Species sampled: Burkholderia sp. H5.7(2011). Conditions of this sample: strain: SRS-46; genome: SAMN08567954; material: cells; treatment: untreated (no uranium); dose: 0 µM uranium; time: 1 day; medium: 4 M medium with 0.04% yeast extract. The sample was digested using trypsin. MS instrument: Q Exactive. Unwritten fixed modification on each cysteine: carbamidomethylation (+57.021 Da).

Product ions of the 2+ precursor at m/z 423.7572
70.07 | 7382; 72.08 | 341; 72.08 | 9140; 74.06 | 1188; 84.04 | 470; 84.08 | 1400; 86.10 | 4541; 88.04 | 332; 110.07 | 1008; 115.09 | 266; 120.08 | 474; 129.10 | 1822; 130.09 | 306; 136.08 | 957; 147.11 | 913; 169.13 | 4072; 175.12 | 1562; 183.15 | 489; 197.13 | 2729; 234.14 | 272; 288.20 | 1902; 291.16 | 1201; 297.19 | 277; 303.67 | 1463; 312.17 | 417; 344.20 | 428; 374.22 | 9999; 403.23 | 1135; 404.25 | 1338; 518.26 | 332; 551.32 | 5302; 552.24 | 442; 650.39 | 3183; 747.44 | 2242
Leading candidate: VPVFLGSK
Match probability: 0.99
Other contenders: nothing close
PTMs: none | Chemical formula: C41H67N9O10 | Mass error: -1.5 ppm | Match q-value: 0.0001 | Order not fixed by the main ion series: none
Interpreted peaks:
y1 147.11
y2 234.14
y3 291.16
y4 404.25
y5 551.32
y6 650.39
y7 747.44
y7^2+ 374.22
b2 197.13
y1-18 129.10
y1-17 130.09
a2 169.13
int PVF 344.20
imm. P 70.07
imm. V 72.08
imm. K-17 84.08
imm. L/I 86.10
imm. F 120.08